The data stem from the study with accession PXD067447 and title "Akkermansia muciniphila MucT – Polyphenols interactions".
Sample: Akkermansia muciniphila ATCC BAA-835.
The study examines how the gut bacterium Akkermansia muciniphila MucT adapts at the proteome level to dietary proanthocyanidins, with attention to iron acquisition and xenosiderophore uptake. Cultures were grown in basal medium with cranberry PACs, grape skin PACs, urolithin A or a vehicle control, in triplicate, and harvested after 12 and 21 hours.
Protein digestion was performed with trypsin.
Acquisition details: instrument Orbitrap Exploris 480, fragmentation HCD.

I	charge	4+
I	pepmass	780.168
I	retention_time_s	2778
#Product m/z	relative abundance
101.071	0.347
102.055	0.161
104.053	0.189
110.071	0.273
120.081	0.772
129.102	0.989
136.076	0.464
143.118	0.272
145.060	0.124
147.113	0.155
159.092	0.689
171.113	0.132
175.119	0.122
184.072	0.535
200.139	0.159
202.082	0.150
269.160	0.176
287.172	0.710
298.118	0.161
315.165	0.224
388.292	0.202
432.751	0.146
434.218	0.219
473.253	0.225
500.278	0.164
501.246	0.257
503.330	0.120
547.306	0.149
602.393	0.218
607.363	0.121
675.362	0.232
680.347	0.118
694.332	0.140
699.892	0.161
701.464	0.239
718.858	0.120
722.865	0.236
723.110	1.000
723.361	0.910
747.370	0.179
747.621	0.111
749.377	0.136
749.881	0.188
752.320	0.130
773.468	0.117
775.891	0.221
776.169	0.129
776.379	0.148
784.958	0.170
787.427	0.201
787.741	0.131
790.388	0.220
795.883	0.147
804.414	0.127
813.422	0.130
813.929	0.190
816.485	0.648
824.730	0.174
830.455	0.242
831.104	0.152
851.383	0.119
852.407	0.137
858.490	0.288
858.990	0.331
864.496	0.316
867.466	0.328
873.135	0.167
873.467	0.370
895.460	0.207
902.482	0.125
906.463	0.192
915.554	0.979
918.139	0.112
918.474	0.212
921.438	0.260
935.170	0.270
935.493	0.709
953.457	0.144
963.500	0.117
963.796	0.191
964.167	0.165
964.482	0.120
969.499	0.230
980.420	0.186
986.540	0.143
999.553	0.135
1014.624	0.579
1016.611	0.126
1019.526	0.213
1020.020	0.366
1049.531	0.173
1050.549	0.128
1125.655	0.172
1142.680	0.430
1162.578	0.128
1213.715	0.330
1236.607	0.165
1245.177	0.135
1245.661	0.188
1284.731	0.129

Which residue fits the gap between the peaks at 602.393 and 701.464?
The step is 99.071; valine (V) has residue mass 99.068 and matches it.

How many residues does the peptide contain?
Its length is 30 residues.

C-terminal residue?
Lysine, i.e. K.

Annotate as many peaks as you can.
y1 +K 147.11 | y3 +KL 388.29 | y5 +VD 602.39 | y6 +V 701.46 | y7 +D 816.49 | y8 +V 915.55 | y9 +V 1014.62 | y10 +Q 1142.68 | y11 +A 1213.72 | y11++ 607.36 | y12 +A 1284.73 | y13++ +N 699.89 | y15++ +GL 784.96 | y16++ +F 858.49 | y23+++ 787.43 | y24++ +E 1245.18 | y24+++ 830.46 | y25+++ +Q 873.14 | y26+++ +W 935.17 | b2 +GS 145.06 | b3 +G 202.08 | b4 +L 315.17 | b5 +W 501.25 | y1-H2O 129.10 | y10-NH3 1125.66 | b3-H2O 184.07 | a4 287.17 | a5 473.25 | parent-NH3++++ 775.89 | immonium Q 101.07 | immonium E 102.06 | immonium F 120.08 | immonium W 159.09 | y16++ M+1 858.99 | y25+++ M+1 873.47

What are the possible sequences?
GSGLWQESAGDKSVFGLNAAQVVDVVDKLK
Confidence: very likely, 90%
Apparently also in the isolation window: MPHGEELDAVTFYKTLYAKMDQLGMAR, charge 4, m/z 779.63; its peaks: y1 175.12 | y4 434.22 | y5 547.31 | y6 675.36 | y7 790.39 | b9 980.42 | y9 1049.53